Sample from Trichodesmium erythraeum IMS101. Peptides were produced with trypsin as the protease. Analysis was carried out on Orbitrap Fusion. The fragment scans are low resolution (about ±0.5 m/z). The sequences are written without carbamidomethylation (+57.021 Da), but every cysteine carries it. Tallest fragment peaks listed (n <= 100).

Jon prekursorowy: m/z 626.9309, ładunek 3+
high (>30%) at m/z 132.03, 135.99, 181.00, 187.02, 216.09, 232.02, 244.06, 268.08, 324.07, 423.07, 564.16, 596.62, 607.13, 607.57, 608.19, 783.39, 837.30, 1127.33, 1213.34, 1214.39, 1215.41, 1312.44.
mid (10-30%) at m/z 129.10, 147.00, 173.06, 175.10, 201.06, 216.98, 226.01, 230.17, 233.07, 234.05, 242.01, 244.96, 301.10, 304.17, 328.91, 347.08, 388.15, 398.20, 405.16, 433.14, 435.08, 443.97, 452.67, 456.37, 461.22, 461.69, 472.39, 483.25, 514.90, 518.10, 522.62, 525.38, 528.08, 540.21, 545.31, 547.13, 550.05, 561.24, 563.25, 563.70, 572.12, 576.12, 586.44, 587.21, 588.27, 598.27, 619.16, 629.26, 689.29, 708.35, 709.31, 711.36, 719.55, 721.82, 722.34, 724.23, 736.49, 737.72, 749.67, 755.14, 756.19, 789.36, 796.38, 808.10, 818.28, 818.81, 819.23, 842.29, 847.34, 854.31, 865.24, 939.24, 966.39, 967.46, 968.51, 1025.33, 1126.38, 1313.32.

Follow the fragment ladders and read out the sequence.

For precursor m/z 626.9309 and charge 3+: neutral mass 1877.771 Da.

y ladder as read from the C-terminus, with water plus a proton (19.018) as the base:
y1 175.10: +156.08 = R
y2 304.17: +129.07 = E
y3 433.14: +128.97 = E
y4 561.24: +128.10 = K/Q
y5 708.35: +147.11 = F
y6 837.30: +128.95 = E
y7 966.39: +129.09 = E
y8 1126.38: +159.99 = C(+57.02)
y9 1213.34: +86.96 = S
y10 1312.44: +99.10 = V
Spacing between the final y ion and MH+: 566.34 = residues not identified by this step

What the steps support is <gap 566.34>VSCEEF(K/Q)EER; they leave the rest open.

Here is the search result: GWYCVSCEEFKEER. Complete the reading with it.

- GWYC(+57.02): calculated 566.195, observed 566.34
Its calculated mass is 1877.771 Da, and the precursor gives 1877.771.

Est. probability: 0.99
Annotated peaks: 1213.34 y9; 1214.39 y9 M+1; 216.09 a2; 135.99 immonium Y; 607.13 y9 2+; 244.06 b2; 837.30 y6; 564.16 y8 2+; 1312.44 y10; 966.39 y7; 586.44 b9 2+; 304.17 y2; 433.14 y3; 1126.38 y8; 708.35 y5; 818.28 y12 2+; 1313.32 y10 M+1; 561.24 y4; 226.01 b2-H2O; 175.10 y1